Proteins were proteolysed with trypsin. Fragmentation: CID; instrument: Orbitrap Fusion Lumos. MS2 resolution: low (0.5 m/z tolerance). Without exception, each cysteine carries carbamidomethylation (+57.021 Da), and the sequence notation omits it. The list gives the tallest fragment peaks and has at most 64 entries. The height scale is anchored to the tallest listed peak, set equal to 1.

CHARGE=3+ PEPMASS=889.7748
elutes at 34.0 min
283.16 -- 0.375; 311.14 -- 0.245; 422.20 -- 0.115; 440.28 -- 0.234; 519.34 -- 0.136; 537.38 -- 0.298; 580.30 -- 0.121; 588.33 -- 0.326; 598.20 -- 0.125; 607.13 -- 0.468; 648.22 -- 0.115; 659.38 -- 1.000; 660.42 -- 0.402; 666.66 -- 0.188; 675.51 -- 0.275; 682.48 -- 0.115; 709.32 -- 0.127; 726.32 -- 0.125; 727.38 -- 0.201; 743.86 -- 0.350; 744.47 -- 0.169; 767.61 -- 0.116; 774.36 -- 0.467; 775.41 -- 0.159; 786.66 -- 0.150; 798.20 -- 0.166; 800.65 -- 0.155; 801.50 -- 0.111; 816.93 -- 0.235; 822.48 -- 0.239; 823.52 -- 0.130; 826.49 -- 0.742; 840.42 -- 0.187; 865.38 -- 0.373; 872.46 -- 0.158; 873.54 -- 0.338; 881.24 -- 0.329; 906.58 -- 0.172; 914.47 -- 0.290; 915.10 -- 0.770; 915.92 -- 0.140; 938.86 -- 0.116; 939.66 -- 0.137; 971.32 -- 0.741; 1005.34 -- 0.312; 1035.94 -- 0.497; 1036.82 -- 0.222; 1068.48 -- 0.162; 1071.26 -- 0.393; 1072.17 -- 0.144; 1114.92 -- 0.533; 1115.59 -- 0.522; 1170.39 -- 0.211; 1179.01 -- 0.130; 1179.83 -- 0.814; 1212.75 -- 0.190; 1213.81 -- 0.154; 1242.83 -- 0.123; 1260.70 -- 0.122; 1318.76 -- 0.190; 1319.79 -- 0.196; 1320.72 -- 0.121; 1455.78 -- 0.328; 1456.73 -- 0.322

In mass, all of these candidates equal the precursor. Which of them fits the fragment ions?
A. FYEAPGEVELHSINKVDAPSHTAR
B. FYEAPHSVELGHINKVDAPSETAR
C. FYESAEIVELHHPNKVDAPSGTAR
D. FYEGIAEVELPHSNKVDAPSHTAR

C. Series b and y, matched ions: 7 for A, 8 for B, 28 for C and 6 for D.

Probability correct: 99%
Annotated peaks:
| m/z | ion |
|---|---|
| 588.33 | y6 |
| 659.38 | y7 |
| 774.36 | y8 |
| 873.54 | y9 |
| 1115.59 | y11 |
| 1212.75 | y12 |
| 607.13 | y12++ |
| 675.51 | y13++ |
| 743.86 | y14++ |
| 800.65 | y15++ |
| 865.38 | y16++ |
| 914.47 | y17++ |
| 971.32 | y18++ |
| 1035.94 | y19++ |
| 1071.26 | y20++ |
| 1114.92 | y21++ |
| 1179.01 | y22++ |
| 786.66 | y22+++ |
| 1260.70 | y23++ |
| 311.14 | b2 |
| 440.28 | b3 |
| 598.20 | b5 |
| 727.38 | b6 |
| 840.42 | b7 |
| 1068.48 | b9 |
| 1318.76 | b11 |
| 1455.78 | b12 |
| 1005.34 | b17++ |
| 422.20 | b3-H2O |
| 580.30 | b5-H2O |
| 709.32 | b6-H2O |
| 283.16 | a2 |
| 660.42 | y7 iso1 |
| 775.41 | y8 iso1 |
| 1213.81 | y12 iso1 |
| 1319.79 | b11 iso1 |
| 1456.73 | b12 iso1 |